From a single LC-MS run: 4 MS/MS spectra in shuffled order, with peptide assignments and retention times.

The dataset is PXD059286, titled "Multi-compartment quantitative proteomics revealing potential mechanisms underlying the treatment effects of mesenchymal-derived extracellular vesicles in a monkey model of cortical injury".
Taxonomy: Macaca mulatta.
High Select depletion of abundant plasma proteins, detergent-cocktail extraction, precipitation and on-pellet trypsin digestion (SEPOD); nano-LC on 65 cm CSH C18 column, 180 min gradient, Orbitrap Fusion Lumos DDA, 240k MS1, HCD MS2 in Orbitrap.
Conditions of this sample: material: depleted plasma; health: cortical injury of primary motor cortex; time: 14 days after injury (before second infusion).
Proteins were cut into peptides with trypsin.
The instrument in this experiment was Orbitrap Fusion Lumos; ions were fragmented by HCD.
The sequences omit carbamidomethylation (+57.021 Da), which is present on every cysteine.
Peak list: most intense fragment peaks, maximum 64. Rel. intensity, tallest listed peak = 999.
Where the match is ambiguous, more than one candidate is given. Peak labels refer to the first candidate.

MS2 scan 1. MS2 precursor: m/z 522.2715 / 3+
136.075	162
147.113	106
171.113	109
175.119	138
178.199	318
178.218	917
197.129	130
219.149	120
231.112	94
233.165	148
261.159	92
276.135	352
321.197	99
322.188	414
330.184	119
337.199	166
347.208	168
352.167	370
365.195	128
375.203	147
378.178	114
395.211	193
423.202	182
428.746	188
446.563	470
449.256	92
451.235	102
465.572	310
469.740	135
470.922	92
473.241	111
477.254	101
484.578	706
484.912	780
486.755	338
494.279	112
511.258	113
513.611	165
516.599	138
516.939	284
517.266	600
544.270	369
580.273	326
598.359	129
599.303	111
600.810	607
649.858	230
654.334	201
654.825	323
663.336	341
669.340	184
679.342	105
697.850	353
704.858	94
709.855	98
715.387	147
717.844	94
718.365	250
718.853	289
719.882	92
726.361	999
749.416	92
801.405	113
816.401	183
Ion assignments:
  171.11 b2+
  175.12 y1+
  322.19 y2+
  337.20 a4+
  365.20 b4+
  375.20 b7++
  423.20 int GHLD
  446.56 y10+++
  451.24 y3+
  465.57 y11+++
  484.58 y12+++
  484.91 y12+++ isotope
  486.76 y7++
  516.60 parent-NH3+++
  544.27 y8++
  580.27 y4+
  600.81 y9++
  669.34 y10++
  679.34 y5+
  697.85 y11++
  717.84 y12-NH3++
  726.36 y12++
  816.40 y6+
Assignment: LGGHLDRHVEEFR - 99%
Elution time: 60.3 minutes

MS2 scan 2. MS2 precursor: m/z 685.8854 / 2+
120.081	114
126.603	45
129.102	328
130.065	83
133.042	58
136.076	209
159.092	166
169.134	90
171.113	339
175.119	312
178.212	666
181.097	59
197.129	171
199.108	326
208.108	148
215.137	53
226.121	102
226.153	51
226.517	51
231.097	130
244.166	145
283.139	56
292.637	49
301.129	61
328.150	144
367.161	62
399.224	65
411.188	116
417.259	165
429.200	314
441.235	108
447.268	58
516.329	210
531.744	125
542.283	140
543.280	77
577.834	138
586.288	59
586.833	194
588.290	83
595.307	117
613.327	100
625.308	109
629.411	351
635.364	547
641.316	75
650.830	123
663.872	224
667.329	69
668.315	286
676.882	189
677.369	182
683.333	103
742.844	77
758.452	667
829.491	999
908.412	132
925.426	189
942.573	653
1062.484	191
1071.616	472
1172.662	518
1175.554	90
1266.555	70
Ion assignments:
  171.11 a2+
  175.12 y1+
  181.10 b2-H2O+
  199.11 b2+
  231.10 int TE
  328.15 int PTE
  411.19 b4-H2O+
  417.26 y3+
  429.20 b4+
  441.24 int PTEL
  516.33 y4+
  542.28 b5+
  577.83 y10-H2O++
  586.83 y10++
  595.31 b6-H2O+
  613.33 b6+
  629.41 y5+
  635.36 y11++
  641.32 int PTELAE
  676.88 parent-H2O++
  677.37 parent-NH3++
  758.45 y6+
  829.49 y7+
  942.57 y8+
  1071.62 y9+
  1172.66 y10+
Assignment: TPTELAELVNKR - 99%
Elution time: 79.2 minutes

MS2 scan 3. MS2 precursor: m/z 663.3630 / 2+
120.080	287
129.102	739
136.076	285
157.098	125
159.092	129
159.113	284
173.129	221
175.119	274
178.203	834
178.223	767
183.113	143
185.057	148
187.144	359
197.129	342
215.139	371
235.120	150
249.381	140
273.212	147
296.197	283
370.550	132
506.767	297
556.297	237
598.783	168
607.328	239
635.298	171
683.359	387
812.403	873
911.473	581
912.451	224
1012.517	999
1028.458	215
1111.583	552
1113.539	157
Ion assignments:
  175.12 y1+
  187.14 a2+
  197.13 b2-H2O+
  215.14 b2+
  296.20 b3-H2O+
  506.77 y9++
  556.30 y10++
  683.36 y6+
  812.40 y7+
  911.47 y8+
  1012.52 y9+
  1111.58 y10+
Assignment: ITVTVENSHGLR - 99%
Elution time: 54.8 minutes

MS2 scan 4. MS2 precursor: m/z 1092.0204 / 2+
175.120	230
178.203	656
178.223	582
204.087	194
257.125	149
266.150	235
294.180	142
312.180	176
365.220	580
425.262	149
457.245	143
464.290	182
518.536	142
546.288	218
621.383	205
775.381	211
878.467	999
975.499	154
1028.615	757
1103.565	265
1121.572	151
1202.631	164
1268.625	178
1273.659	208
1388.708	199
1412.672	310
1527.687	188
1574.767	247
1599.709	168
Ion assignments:
  175.12 y1+
  312.18 y2+
  425.26 y3+
  457.25 b4+
  621.38 y5+
  878.47 y7+
  975.50 y8-H2O+
  1121.57 y9+
  1268.63 y10+
  1412.67 y12+
  1527.69 y13+
Assignment: LSQQQADGSFQDPCPVIHR - 99%
Elution time: 93.0 minutes